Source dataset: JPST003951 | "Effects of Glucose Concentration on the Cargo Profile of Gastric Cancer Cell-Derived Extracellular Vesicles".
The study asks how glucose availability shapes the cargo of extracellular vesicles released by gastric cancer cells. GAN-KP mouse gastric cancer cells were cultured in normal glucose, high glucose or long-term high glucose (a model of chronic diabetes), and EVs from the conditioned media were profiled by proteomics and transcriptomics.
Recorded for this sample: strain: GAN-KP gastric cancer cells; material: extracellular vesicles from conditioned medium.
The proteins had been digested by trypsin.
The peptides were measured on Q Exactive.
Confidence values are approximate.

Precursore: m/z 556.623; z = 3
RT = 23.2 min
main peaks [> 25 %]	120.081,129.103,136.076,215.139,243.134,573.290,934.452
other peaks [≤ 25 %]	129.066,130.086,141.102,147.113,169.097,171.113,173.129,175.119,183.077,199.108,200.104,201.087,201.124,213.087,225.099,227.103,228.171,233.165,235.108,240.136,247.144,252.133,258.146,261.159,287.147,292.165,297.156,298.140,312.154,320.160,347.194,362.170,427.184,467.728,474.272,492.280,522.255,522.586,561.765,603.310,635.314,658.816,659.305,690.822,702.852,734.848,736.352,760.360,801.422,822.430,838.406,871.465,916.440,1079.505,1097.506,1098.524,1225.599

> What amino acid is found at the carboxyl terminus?
Lysine (K)

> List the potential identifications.
IETVKYPTYPEAEK
Probability: 0.99
Competing matches: none

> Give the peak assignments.
129.103 (y1-H2O), 573.290 (y5), 136.076 (imm(Y)), 215.139 (a2), 934.452 (y8), 243.134 (b2), 147.113 (y1), 1097.506 (y9), 173.129 (TV-CO internal), 347.194 (y3), 171.113 (PT-CO internal), 199.108 (PT internal), 298.140 (PEA internal), 130.086 (y1-NH3), 492.280 (TVKY internal), 736.352 (y6), 227.103 (PE internal), 427.184 (PEAE internal), 228.171 (VK internal), 287.147 (y5++), 258.146 (y2-H2O), 201.124 (TV internal), 659.305 (PTYPEA internal), 292.165 (KY internal), 1079.505 (y9-H2O), 1225.599 (y10), 916.440 (y8-H2O), 183.077 (EA-H2O internal), 201.087 (EA internal), 467.728 (y8++), 362.170 (YPT internal)

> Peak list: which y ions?
y1, y3, y5, y6, y8, y9 and y10.